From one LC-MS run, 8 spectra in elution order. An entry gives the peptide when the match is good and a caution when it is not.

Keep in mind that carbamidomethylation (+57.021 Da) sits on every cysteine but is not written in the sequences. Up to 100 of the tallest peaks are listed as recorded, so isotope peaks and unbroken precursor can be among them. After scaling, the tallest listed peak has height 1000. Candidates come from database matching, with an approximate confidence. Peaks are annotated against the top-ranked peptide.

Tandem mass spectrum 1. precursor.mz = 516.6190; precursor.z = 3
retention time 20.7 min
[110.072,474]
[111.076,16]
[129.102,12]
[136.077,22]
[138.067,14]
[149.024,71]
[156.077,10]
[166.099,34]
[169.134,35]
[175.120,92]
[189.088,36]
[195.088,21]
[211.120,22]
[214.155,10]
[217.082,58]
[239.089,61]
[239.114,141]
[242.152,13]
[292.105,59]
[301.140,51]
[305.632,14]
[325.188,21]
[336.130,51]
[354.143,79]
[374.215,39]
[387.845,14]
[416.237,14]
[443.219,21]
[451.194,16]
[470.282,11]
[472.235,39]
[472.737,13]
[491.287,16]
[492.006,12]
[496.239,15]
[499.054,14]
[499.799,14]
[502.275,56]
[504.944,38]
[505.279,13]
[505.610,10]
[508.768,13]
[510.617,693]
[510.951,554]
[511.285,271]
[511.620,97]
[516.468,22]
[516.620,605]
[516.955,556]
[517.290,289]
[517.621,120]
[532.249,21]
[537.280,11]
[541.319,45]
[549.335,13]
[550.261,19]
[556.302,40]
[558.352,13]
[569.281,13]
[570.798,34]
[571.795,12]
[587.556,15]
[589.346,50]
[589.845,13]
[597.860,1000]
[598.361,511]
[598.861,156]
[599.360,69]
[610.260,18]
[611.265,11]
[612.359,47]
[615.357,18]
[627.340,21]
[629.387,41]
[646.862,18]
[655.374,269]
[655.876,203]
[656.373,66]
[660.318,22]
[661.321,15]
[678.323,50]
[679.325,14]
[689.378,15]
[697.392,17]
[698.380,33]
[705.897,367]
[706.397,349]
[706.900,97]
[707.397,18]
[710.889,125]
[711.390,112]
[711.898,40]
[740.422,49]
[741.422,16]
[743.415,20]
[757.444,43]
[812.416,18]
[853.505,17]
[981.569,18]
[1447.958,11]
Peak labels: 175.120 = y(1) +R, 558.352 = y(5), 629.387 = y(6) +A, 757.444 = y(7) +Q, 499.799 = y(9)(2+) +QL, 549.335 = y(10)(2+) +V, 597.860 = y(11)(2+) +P, 655.374 = y(12)(2+) +D, 705.897 = y(13)(2+) +T, 239.114 = b(2) +HT, 354.143 = b(3) +D, 451.194 = b(4) +P, 550.261 = b(5) +V, 678.323 = b(6) +Q, 470.282 = y(4)-NH3, 541.319 = y(5)-NH3, 612.359 = y(6)-NH3, 740.422 = y(7)-NH3, 853.505 = y(8)-NH3, 981.569 = y(9)-NH3, 491.287 = y(9)-NH3(2+), 589.346 = y(11)-NH3(2+), 646.862 = y(12)-NH3(2+), 697.392 = y(13)-NH3(2+), 336.130 = b(3)-H2O, 532.249 = b(5)-H2O, 660.318 = b(6)-H2O, 211.120 = a(2), 510.617 = precursor-H2O(3+), 516.620 = precursor(3+), 189.088 = int TD-CO, 214.155 = int QL-CO, 217.082 = int TD, 242.152 = int QL, 325.188 = int PVQ, 110.072 = H immonium, 111.076 = H immonium isotope, 510.951 = precursor-H2O(3+) isotope, 511.285 = precursor-H2O(3+) 2nd isotope, 511.620 = precursor-H2O(3+) 3rd isotope, 516.955 = precursor(3+) isotope, 517.290 = precursor(3+) 2nd isotope, 517.621 = precursor(3+) 3rd isotope, 589.845 = y(11)-NH3(2+) isotope, 598.361 = y(11)(2+) isotope, 598.861 = y(11)(2+) 2nd isotope, 599.360 = y(11)(2+) 3rd isotope, 655.876 = y(12)(2+) isotope, 656.373 = y(12)(2+) 2nd isotope, 661.321 = b(6)-H2O isotope, 679.325 = b(6) isotope, 706.397 = y(13)(2+) isotope, 706.900 = y(13)(2+) 2nd isotope, 707.397 = y(13)(2+) 3rd isotope, 741.422 = y(7)-NH3 isotope
Possible identities:
1. HTDPVQLQAAGRVR: 99%

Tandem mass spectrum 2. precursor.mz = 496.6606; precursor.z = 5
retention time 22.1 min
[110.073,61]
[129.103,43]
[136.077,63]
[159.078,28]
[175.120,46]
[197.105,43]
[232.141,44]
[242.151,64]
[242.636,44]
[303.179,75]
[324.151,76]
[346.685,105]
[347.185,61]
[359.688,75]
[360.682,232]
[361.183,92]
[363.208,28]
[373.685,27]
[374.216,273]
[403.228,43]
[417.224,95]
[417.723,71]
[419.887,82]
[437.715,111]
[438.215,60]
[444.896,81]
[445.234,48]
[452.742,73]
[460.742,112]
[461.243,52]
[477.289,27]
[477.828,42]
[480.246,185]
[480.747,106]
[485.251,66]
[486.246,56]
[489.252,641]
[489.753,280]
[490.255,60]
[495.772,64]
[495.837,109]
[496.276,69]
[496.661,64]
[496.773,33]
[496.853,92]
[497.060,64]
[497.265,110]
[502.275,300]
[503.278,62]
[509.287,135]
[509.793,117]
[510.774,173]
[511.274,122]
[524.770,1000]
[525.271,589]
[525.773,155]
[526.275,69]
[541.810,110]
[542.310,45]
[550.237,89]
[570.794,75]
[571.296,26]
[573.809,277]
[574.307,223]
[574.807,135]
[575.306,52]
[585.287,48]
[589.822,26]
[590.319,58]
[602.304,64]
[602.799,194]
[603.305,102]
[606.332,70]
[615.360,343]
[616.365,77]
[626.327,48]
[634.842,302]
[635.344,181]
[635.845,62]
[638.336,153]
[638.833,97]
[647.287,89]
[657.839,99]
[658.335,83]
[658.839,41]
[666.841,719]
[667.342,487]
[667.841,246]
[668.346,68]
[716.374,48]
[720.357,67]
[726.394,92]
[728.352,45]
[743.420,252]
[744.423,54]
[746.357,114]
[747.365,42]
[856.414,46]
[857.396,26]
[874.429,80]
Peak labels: 452.742 = y(7)(2+), 509.287 = y(8)(2+) +I, 573.809 = y(9)(2+) +E, 638.336 = y(10)(2+) +E, 666.841 = y(11)(2+) +G, 444.896 = y(11)(3+), 716.374 = y(12)(2+) +V, 486.246 = b(5), 720.357 = b(7) +PH, 360.682 = b(7)(2+), 417.224 = b(8)(2+) +L, 460.742 = b(9)(2+) +S, 489.252 = b(10)(2+) +G, 524.770 = b(11)(2+) +A, 129.103 = y(1)-H2O, 477.289 = y(8)-CH4SO(2+), 541.810 = y(9)-CH4SO(2+), 606.332 = y(10)-CH4SO(2+), 634.842 = y(11)-CH4SO(2+), 657.839 = y(11)-H2O(2+), 480.246 = b(10)-H2O(2+), 496.661 = precursor(5+), 110.073 = H immonium, 361.183 = b(7)(2+) isotope, 417.723 = b(8)(2+) isotope, 445.234 = y(11)(3+) isotope, 461.243 = b(9)(2+) isotope, 480.747 = b(10)-H2O(2+) isotope, 489.753 = b(10)(2+) isotope, 490.255 = b(10)(2+) 2nd isotope, 509.793 = y(8)(2+) isotope, 525.271 = b(11)(2+) isotope, 525.773 = b(11)(2+) 2nd isotope, 526.275 = b(11)(2+) 3rd isotope, 542.310 = y(9)-CH4SO(2+) isotope, 574.307 = y(9)(2+) isotope, 574.807 = y(9)(2+) 2nd isotope, 575.306 = y(9)(2+) 3rd isotope, 635.344 = y(11)-CH4SO(2+) isotope, 635.845 = y(11)-CH4SO(2+) 2nd isotope, 638.833 = y(10)(2+) isotope, 658.335 = y(11)-H2O(2+) isotope, 658.839 = y(11)-H2O(2+) 2nd isotope, 667.342 = y(11)(2+) isotope, 667.841 = y(11)(2+) 2nd isotope, 668.346 = y(11)(2+) 3rd isotope
Possible identities:
1. RSQGGPHLSGAVGEEIRPSM[+15.9949]NRK: 99%

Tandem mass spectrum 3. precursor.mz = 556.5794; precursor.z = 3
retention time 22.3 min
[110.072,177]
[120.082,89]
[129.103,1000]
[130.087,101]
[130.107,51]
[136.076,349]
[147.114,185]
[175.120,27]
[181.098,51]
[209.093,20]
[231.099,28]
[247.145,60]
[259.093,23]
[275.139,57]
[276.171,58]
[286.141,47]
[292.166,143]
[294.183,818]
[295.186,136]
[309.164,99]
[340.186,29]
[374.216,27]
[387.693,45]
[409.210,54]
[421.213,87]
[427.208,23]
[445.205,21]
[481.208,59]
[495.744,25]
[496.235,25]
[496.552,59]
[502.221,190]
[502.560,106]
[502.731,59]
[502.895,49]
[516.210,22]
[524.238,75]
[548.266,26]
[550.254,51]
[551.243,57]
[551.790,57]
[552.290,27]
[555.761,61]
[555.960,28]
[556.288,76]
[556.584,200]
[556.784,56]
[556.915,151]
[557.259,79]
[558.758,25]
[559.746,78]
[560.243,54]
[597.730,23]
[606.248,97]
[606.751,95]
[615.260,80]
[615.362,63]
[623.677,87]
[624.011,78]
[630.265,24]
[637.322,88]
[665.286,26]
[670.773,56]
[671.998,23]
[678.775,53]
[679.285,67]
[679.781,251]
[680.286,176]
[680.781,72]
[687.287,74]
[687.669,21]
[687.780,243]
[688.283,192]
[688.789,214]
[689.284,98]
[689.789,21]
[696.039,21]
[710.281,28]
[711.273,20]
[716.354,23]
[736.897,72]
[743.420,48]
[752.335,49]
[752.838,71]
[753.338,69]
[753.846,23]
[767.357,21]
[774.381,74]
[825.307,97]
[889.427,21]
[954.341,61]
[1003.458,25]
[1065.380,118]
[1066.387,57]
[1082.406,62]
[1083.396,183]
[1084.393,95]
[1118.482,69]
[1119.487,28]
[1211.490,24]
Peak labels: 147.114 = y(1) +K, 294.183 = y(2) +F, 409.210 = y(3) +D, 524.238 = y(4) +D, 637.322 = y(5) +L, 774.381 = y(6) +H, 387.693 = y(6)(2+), 445.205 = y(7)(2+) +D, 1003.458 = y(8) +N, 1118.482 = y(9) +N[+0.9840], 559.746 = y(9)(2+), 752.838 = y(12)(2+) +KEE, 292.166 = b(2) +YK, 421.213 = b(3) +E, 550.254 = b(4) +E, 665.286 = b(5) +N[+0.9840], 516.210 = b(8)(2+) +NDH, 630.265 = b(10)(2+) +LD, 687.780 = b(11)(2+) +D, 129.103 = y(1)-H2O, 130.087 = y(1)-NH3, 276.171 = y(2)-H2O, 615.260 = y(10)-H2O(2+), 679.781 = y(11)-H2O(2+), 275.139 = b(2)-NH3, 678.775 = b(11)-H2O(2+), 556.584 = precursor(3+), 231.099 = int EE-CO, 259.093 = int EE, 481.208 = int DHLD, 502.221 = int KEEN[+0.9840], 110.072 = H immonium, 120.082 = F immonium, 136.076 = Y immonium, 130.107 = y(1)-H2O isotope, 295.186 = y(2) isotope, 556.915 = precursor(3+) isotope, 560.243 = y(9)(2+) isotope, 680.286 = y(11)-H2O(2+) isotope, 688.283 = b(11)(2+) isotope, 688.789 = b(11)(2+) 2nd isotope, 753.338 = y(12)(2+) isotope, 753.846 = y(12)(2+) 2nd isotope, 1119.487 = y(9) isotope
Possible identities:
1. YKEEN[+0.9840]NDHLDDFK: 95%

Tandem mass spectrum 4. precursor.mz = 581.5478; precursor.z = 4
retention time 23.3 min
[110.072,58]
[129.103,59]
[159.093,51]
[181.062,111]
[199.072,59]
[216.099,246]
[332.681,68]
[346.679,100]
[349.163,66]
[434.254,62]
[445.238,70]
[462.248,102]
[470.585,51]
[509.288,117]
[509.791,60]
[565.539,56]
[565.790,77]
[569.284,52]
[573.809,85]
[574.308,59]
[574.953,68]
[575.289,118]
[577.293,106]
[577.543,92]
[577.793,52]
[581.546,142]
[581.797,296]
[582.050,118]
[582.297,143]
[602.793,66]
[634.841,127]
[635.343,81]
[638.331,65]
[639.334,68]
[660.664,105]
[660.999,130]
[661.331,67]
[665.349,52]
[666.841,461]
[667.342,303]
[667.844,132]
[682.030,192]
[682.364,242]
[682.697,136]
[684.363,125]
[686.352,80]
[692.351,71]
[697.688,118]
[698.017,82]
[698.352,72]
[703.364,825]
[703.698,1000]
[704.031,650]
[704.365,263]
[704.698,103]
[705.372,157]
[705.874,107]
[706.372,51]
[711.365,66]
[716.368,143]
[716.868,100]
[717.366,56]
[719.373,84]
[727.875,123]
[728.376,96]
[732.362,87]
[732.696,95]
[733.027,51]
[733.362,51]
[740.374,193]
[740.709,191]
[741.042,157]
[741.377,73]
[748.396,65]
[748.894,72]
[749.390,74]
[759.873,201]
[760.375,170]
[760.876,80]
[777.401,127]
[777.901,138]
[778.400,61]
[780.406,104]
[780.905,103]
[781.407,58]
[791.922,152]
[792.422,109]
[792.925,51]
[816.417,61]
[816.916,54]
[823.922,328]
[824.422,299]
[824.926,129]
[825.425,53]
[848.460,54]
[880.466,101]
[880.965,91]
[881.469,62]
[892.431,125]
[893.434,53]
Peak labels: 509.288 = y(8)(2+), 573.809 = y(9)(2+) +E, 638.331 = y(10)(2+) +E, 666.841 = y(11)(2+) +G, 780.406 = y(14)(2+) +GAV, 823.922 = y(15)(2+) +S, 880.466 = y(16)(2+) +L, 665.349 = y(18)(3+) +PH, 684.363 = y(19)(3+) +G, 703.364 = y(20)(3+) +G, 216.099 = b(2) +SQ, 892.431 = b(10), 129.103 = y(1)-H2O, 634.841 = y(11)-CH4SO(2+), 791.922 = y(15)-CH4SO(2+), 848.460 = y(16)-CH4SO(2+), 199.072 = b(2)-NH3, 577.293 = precursor-NH3(4+), 581.546 = precursor(4+), 349.163 = int GGPH, 110.072 = H immonium, 509.791 = y(8)(2+) isotope, 574.308 = y(9)(2+) isotope, 577.543 = precursor-NH3(4+) isotope, 577.793 = precursor-NH3(4+) 2nd isotope, 581.797 = precursor(4+) isotope, 582.050 = precursor(4+) 2nd isotope, 582.297 = precursor(4+) 3rd isotope, 635.343 = y(11)-CH4SO(2+) isotope, 667.342 = y(11)(2+) isotope, 667.844 = y(11)(2+) 2nd isotope, 703.698 = y(20)(3+) isotope, 704.031 = y(20)(3+) 2nd isotope, 704.365 = y(20)(3+) 3rd isotope, 780.905 = y(14)(2+) isotope, 781.407 = y(14)(2+) 2nd isotope, 792.422 = y(15)-CH4SO(2+) isotope, 792.925 = y(15)-CH4SO(2+) 2nd isotope, 824.422 = y(15)(2+) isotope, 824.926 = y(15)(2+) 2nd isotope, 825.425 = y(15)(2+) 3rd isotope, 880.965 = y(16)(2+) isotope, 881.469 = y(16)(2+) 2nd isotope, 893.434 = b(10) isotope
Possible identities:
1. SQGGPHLSGAVGEEIRPSM[+15.9949]NRK: 99%

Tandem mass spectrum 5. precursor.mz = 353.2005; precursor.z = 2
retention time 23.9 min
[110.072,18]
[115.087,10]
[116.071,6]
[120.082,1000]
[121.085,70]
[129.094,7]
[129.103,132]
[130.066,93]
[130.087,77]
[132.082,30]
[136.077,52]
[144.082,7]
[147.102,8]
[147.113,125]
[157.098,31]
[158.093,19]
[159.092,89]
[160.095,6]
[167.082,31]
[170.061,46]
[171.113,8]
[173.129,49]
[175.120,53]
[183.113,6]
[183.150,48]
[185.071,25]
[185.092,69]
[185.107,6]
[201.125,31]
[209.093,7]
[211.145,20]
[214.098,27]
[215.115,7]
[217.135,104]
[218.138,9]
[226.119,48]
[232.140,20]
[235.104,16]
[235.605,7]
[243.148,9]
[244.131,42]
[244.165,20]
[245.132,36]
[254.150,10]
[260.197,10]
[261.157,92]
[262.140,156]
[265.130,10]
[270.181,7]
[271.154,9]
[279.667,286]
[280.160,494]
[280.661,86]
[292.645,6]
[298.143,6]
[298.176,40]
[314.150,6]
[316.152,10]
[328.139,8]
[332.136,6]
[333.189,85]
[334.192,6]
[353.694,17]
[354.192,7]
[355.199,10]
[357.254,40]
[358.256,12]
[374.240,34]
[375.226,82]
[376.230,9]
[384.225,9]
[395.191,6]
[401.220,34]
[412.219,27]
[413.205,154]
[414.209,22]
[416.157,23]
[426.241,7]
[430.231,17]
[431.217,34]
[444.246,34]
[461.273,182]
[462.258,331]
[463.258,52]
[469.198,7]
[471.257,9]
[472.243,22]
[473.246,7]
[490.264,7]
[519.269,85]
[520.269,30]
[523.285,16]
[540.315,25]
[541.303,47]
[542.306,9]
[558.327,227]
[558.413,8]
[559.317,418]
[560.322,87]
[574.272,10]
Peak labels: 147.113 = y(1) +K, 261.157 = y(2) +N, 374.240 = y(3) +L, 461.273 = y(4) +S, 558.327 = y(5) +P, 279.667 = y(5)(2+), 129.103 = y(1)-H2O, 130.087 = y(1)-NH3, 243.148 = y(2)-H2O, 244.131 = y(2)-NH3, 444.246 = y(4)-NH3, 540.315 = y(5)-H2O, 541.303 = y(5)-NH3, 271.154 = y(5)-NH3(2+), 314.150 = b(3)-H2O, 217.135 = a(2), 157.098 = int PS-CO, 167.082 = int PS-H2O, 173.129 = int SL-CO, 183.113 = int SL-H2O, 185.092 = int PS, 201.125 = int SL, 298.176 = int PSL, 412.219 = int PSLN, 120.082 = F immonium, 121.085 = F immonium isotope, 218.138 = a(2) isotope, 542.306 = y(5)-NH3 isotope
Possible identities:
1. FPSLNK: 99%

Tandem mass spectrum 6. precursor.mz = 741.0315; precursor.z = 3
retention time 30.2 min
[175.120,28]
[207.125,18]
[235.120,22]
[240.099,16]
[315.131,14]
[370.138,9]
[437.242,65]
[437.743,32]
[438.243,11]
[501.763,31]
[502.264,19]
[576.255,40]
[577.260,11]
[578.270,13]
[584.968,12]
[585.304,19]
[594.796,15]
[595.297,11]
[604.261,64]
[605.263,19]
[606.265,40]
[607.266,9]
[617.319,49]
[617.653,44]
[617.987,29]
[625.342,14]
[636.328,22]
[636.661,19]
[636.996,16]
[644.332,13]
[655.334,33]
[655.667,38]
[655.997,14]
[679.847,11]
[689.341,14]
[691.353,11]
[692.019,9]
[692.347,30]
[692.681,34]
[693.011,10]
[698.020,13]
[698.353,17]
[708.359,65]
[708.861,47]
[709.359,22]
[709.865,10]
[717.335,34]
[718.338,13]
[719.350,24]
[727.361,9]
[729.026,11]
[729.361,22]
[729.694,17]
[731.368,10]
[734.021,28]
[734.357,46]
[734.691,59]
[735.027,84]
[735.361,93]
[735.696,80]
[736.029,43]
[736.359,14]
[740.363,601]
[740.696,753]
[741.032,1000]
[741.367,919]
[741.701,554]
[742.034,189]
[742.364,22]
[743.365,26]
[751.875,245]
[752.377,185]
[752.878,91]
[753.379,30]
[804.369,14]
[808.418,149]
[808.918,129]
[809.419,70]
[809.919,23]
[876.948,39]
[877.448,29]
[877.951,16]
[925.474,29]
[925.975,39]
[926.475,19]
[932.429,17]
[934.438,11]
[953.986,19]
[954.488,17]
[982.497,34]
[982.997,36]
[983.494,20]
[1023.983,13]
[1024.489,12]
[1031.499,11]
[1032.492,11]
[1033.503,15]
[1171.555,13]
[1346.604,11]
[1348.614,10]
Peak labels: 175.120 = y(1) +R, 437.242 = y(7)(2+), 501.763 = y(8)(2+) +E, 594.796 = y(10)(2+) +GE, 644.332 = y(11)(2+) +V, 679.847 = y(12)(2+) +A, 708.359 = y(13)(2+) +G, 751.875 = y(14)(2+) +S, 808.418 = y(15)(2+) +L, 876.948 = y(16)(2+) +H, 925.474 = y(17)(2+) +P, 953.986 = y(18)(2+) +G, 636.328 = y(18)(3+), 982.497 = y(19)(2+) +G, 655.334 = y(19)(3+), 698.020 = y(20)(3+) +Q, 315.131 = b(3) +[+42.0106]-SQG, 606.265 = b(6) +GPH, 719.350 = b(7) +L, 934.438 = b(10) +SGA, 1033.503 = b(11) +V, 1348.614 = b(14) +GEE, 1023.983 = b(20)(2+), 743.365 = y(6)-NH3, 1171.555 = y(10)-NH3, 240.099 = b(2)-H2O, 578.270 = a(6), 691.353 = a(7), 741.032 = precursor(3+), 207.125 = int PH-CO, 235.120 = int PH, 437.743 = y(7)(2+) isotope, 438.243 = y(7)(2+) 2nd isotope, 502.264 = y(8)(2+) isotope, 595.297 = y(10)(2+) isotope, 607.266 = b(6) isotope, 636.661 = y(18)(3+) isotope, 636.996 = y(18)(3+) 2nd isotope, 655.667 = y(19)(3+) isotope, 655.997 = y(19)(3+) 2nd isotope, 698.353 = y(20)(3+) isotope, 708.861 = y(13)(2+) isotope, 709.359 = y(13)(2+) 2nd isotope, 709.865 = y(13)(2+) 3rd isotope, 741.367 = precursor(3+) isotope, 741.701 = precursor(3+) 2nd isotope, 742.034 = precursor(3+) 3rd isotope, 752.377 = y(14)(2+) isotope, 752.878 = y(14)(2+) 2nd isotope, 753.379 = y(14)(2+) 3rd isotope, 808.918 = y(15)(2+) isotope, 809.419 = y(15)(2+) 2nd isotope, 809.919 = y(15)(2+) 3rd isotope, 877.448 = y(16)(2+) isotope, 877.951 = y(16)(2+) 2nd isotope, 925.975 = y(17)(2+) isotope, 926.475 = y(17)(2+) 2nd isotope, 954.488 = y(18)(2+) isotope, 982.997 = y(19)(2+) isotope, 983.494 = y(19)(2+) 2nd isotope, 1024.489 = b(20)(2+) isotope
Possible identities:
1. [+42.0106]-SQGGPHLSGAVGEEIRPSMNR: 99%

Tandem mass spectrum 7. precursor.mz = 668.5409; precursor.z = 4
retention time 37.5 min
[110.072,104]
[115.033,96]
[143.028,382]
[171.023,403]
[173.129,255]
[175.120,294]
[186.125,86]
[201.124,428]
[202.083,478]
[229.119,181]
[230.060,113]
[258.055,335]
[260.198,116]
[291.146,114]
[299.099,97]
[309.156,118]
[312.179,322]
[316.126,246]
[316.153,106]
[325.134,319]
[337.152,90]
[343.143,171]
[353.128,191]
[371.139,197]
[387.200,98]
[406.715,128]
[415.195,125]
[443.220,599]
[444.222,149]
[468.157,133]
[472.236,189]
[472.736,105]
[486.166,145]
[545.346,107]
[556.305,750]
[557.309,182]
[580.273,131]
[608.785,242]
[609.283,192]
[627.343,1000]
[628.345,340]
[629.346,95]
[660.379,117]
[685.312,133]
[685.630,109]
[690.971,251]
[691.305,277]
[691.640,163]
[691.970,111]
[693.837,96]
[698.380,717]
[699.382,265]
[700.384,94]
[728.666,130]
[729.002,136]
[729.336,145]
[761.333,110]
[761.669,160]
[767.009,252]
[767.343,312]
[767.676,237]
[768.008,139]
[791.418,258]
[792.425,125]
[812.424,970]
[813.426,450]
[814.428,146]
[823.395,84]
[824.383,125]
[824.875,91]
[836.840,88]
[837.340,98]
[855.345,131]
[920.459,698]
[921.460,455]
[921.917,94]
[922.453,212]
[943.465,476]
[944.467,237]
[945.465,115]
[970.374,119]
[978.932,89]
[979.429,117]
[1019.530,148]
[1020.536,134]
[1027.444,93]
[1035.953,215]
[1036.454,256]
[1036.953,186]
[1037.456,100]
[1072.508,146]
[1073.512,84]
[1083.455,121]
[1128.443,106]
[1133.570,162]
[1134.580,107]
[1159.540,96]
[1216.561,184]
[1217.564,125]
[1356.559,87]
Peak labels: 175.120 = y(1) +R, 312.179 = y(2) +H, 443.220 = y(3) +M, 556.305 = y(4) +L, 627.343 = y(5) +A, 698.380 = y(6) +A, 812.424 = y(7) +N, 406.715 = y(7)(2+), 943.465 = y(8) +M, 472.236 = y(8)(2+), 1072.508 = y(9) +E, 1159.540 = y(10) +S, 580.273 = y(10)(2+), 1216.561 = y(11) +G, 608.785 = y(11)(2+), 693.837 = y(13)(2+) +GL, 202.083 = b(3) +GGS, 173.129 = int SL-CO, 201.124 = int SL, 229.119 = int LD, 316.153 = int SLD, 110.072 = H immonium, 444.222 = y(3) isotope, 472.736 = y(8)(2+) isotope, 557.309 = y(4) isotope, 609.283 = y(11)(2+) isotope, 628.345 = y(5) isotope, 629.346 = y(5) 2nd isotope, 699.382 = y(6) isotope, 700.384 = y(6) 2nd isotope, 813.426 = y(7) isotope, 814.428 = y(7) 2nd isotope, 944.467 = y(8) isotope, 945.465 = y(8) 2nd isotope, 1073.512 = y(9) isotope, 1217.564 = y(11) isotope
Possible identities:
1. GGSLDIN[+0.9840]DGHCGTGLGSEMNAALMHR: 65%
2. GGSLDINDGHCGTGLGSEMNAALMHR via the M+1 peak: 25%
Either deamidation, or the instrument picked a heavier isotope.

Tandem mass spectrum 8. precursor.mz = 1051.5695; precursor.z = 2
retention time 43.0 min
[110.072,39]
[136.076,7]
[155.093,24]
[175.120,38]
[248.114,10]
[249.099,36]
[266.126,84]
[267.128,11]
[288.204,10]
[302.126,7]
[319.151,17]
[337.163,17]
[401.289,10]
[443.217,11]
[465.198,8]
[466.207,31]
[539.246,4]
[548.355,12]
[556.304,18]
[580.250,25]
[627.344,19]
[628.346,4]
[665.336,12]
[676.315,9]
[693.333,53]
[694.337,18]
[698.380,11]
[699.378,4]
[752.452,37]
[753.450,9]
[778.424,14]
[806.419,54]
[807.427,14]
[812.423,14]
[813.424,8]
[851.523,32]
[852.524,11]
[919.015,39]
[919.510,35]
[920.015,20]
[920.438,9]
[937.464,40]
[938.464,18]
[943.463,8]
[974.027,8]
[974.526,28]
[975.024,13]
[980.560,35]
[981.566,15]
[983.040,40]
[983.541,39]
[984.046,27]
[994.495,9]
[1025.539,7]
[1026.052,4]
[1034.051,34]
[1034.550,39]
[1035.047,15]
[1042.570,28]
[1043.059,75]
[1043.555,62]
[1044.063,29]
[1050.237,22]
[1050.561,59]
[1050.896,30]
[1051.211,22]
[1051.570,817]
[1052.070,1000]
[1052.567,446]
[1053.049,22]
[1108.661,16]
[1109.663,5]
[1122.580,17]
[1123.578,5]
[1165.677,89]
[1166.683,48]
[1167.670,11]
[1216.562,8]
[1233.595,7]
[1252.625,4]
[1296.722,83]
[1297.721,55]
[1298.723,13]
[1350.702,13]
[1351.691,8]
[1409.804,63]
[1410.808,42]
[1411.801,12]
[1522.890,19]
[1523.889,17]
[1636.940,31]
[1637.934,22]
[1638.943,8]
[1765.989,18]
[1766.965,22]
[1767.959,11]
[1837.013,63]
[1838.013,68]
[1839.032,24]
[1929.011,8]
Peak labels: 175.120 = y(1) +R, 288.204 = y(2) +I, 401.289 = y(3) +I, 548.355 = y(4) +F, 752.452 = y(6) +GF, 851.523 = y(7) +V, 980.560 = y(8) +E, 1108.661 = y(9) +K, 1165.677 = y(10) +G, 1296.722 = y(11) +M, 1409.804 = y(12) +L, 1522.890 = y(13) +L, 1636.940 = y(14) +N, 1765.989 = y(15) +E, 1837.013 = y(16) +A, 919.015 = y(16)(2+), 983.040 = y(17)(2+) +Q, 266.126 = b(2) +HQ, 337.163 = b(3) +A, 466.207 = b(4) +E, 580.250 = b(5) +N, 693.333 = b(6) +L, 806.419 = b(7) +L, 937.464 = b(8) +M, 1122.580 = b(10) +GK, 1350.702 = b(12) +EV, 974.027 = y(17)-H2O(2+), 974.526 = y(17)-NH3(2+), 248.114 = b(2)-H2O, 249.099 = b(2)-NH3, 319.151 = b(3)-H2O, 676.315 = b(6)-NH3, 920.438 = b(8)-NH3, 665.336 = a(6), 778.424 = a(7), 1042.570 = precursor-H2O(2+), 1043.059 = precursor-NH3(2+), 1051.570 = precursor(2+), 110.072 = H immonium, 267.128 = b(2) isotope, 694.337 = b(6) isotope, 753.450 = y(6) isotope, 807.427 = b(7) isotope, 852.524 = y(7) isotope, 919.510 = y(16)(2+) isotope, 920.015 = y(16)(2+) 2nd isotope, 938.464 = b(8) isotope, 975.024 = y(17)-NH3(2+) isotope, 981.566 = y(8) isotope, 983.541 = y(17)(2+) isotope, 984.046 = y(17)(2+) 2nd isotope, 1043.555 = precursor-NH3(2+) isotope, 1044.063 = precursor-NH3(2+) 2nd isotope, 1052.070 = precursor(2+) isotope, 1052.567 = precursor(2+) 2nd isotope, 1109.663 = y(9) isotope, 1123.578 = b(10) isotope, 1166.683 = y(10) isotope, 1297.721 = y(11) isotope, 1298.723 = y(11) 2nd isotope, 1410.808 = y(12) isotope, 1411.801 = y(12) 2nd isotope, 1523.889 = y(13) isotope, 1637.934 = y(14) isotope, 1638.943 = y(14) 2nd isotope, 1838.013 = y(16) isotope, 1839.032 = y(16) 2nd isotope
Possible identities:
1. HQAENLLMGKEVGFFIIR: 99%

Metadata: Origin (species): Homo sapiens. Enzyme used for proteolysis: trypsin. Frag. method: HCD.